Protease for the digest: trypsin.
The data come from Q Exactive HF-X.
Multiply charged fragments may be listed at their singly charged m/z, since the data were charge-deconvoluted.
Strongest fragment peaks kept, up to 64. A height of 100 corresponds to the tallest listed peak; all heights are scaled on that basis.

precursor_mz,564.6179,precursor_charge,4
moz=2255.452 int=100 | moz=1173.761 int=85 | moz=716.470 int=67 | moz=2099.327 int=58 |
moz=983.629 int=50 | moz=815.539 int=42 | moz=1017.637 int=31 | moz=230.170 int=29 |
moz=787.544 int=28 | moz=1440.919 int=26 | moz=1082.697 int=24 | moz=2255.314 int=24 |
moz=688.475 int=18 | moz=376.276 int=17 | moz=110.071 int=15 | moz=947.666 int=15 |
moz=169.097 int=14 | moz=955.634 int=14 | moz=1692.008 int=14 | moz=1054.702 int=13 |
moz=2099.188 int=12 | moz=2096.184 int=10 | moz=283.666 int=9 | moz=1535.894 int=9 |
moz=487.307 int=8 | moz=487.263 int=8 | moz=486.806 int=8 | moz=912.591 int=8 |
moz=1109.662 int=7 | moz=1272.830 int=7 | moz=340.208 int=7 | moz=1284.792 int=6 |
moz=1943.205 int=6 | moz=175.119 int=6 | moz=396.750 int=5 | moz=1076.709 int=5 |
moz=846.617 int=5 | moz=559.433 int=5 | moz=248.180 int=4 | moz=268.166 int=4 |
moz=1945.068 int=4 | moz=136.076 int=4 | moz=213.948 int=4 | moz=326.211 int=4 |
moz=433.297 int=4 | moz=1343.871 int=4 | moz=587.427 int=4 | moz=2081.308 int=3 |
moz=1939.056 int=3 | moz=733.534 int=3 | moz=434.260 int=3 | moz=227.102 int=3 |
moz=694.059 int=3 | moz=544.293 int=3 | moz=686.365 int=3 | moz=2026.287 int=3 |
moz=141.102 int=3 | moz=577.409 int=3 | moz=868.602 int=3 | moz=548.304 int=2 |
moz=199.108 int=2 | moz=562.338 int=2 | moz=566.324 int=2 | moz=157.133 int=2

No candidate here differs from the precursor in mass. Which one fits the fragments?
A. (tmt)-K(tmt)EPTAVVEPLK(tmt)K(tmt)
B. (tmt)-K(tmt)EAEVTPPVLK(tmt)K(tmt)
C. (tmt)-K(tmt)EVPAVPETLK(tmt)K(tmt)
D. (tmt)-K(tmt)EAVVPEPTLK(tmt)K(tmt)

Pick C, (tmt)-K(tmt)EVPAVPETLK(tmt)K(tmt).

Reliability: very high, 99%
Explained peaks:
| m/z | ion |
|---|---|
| 141.102 | int PA-28 |
| 169.097 | int PA |
| 199.108 | int PE-28 |
| 227.102 | int PE |
| 230.170 | whole tag |
| 268.166 | int VPA |
| 376.276 | y1 |
| 559.433 | a1 |
| 587.427 | b1 |
| 688.475 | a2 |
| 716.470 | b2 |
| 733.534 | y2 |
| 787.544 | a3 |
| 815.539 | b3 |
| 846.617 | y3 |
| 912.591 | b4 |
| 947.666 | y4 |
| 955.634 | a5 |
| 983.629 | b5 |
| 1054.702 | a6 |
| 1076.709 | y5 |
| 1082.697 | b6 |
| 1173.761 | y6 |
| 1272.830 | y7 |
| 1343.871 | y8 |
| 1440.919 | y9 |
| 2255.452 | precursor |